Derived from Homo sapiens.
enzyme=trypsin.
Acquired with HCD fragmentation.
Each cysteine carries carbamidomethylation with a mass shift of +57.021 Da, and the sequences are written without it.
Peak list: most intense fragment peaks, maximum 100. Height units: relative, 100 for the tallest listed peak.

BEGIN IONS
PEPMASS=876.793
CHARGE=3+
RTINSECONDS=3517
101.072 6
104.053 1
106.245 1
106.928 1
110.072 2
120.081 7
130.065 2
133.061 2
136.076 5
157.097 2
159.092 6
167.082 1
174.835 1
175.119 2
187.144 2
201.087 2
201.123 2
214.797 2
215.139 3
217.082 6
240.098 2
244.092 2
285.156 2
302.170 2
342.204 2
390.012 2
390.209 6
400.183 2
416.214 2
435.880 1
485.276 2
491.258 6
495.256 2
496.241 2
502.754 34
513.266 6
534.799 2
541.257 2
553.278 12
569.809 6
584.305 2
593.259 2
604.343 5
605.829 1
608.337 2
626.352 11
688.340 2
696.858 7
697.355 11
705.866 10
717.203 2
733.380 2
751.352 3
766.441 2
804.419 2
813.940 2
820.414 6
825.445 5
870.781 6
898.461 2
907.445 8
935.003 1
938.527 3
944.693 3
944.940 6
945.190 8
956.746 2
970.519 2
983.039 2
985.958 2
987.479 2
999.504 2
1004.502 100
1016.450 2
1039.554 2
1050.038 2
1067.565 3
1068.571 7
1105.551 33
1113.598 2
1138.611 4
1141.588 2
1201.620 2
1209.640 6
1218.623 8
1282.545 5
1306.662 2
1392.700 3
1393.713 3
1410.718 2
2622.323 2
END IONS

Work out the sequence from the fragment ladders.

The uncharged mass of the precursor at m/z 876.793 (3+) is 2627.357 Da.

y series | from C-terminus | start H2O + H+ (19.018):
y1 175.119: +156.101 = R
y3 390.209: +215.090 = possibly N + T, or Q + S
y4 491.258: +101.049 = T
y5 604.343: +113.085 = L/I
y6 733.380: +129.037 = E
y7 820.414: +87.034 = S
y8 907.445: +87.031 = S
y9 1004.502: +97.057 = P
y10 1105.551: +101.049 = T
y11 1218.623: +113.072 = L/I
Gap between the last y ion and the whole peptide (MH+): 1409.74 = a stretch of undetermined residues

b ions: N-terminus first, starting mass one proton (1.007):
b? 157.097: +156.090 = possibly R, or G + V
b? 285.156: +128.059 = Q
b? 400.183: +115.027 = D
b? 513.266: +113.083 = L/I
b? 626.352: +113.086 = L/I
b? 825.445: +199.093 = possibly A + Q
b? 938.527: +113.082 = L/I
b? 1067.565: +129.038 = E
b? 1138.611: +71.046 = A
b? 1209.640: +71.029 = A
b? 1410.718: +201.078 = possibly N + S

Putting the steps together: {156.090}QDLL{199.093}LEAA{201.078}LTPSSELT{215.090}R. This is not a full sequence. L stands for leucine or isoleucine, which have the same mass.

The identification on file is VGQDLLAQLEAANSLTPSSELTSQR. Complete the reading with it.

VG accounts for the 156.090 gap (calc. 156.090).
AQ accounts for the 199.093 gap (calc. 199.096).
NS accounts for the 201.078 gap (calc. 201.075).
SQ accounts for the 215.090 gap (calc. 215.091).
Its calculated mass is 2627.340 Da, and the precursor gives 2627.357.

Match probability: 0.99
Ion assignments: y(9) = 1004.50, y(9) 2+ = 502.75, y(10) = 1105.55, y(10) 2+ = 553.28, b(6) = 626.35, y(11) = 1218.62, y(8) = 907.45, b(12) = 1209.64, imm Q = 101.07, y(4) = 491.26, p-H2O 3+ = 870.78, y(7) = 820.41, b(5) = 513.27, internal SE = 217.08, y(3) = 390.21, b(8) = 825.45, y(5) = 604.34, b(11) = 1138.61, b(14)-NH3 = 1393.71, b(10) = 1067.57, b(9) = 938.53, b(14)-H2O = 1392.70, internal LT = 215.14, y(9)-NH3 = 987.48, b(4) = 400.18, y(1) = 175.12, y(20)-NH3 2+ = 1050.04, b(5)-H2O = 495.26, b(14) = 1410.72, b(6)-H2O = 608.34, b(3) = 285.16, internal EA = 201.09, y(6) = 733.38, b(2) = 157.10, b(13)-NH3 = 1306.66, internal DLL = 342.20, internal SL = 201.12, internal QD = 244.09, b(5)-NH3 = 496.24, y(11)-NH3 = 1201.62, internal LT-CO = 187.14, internal SLT = 302.17, internal NSLT = 416.21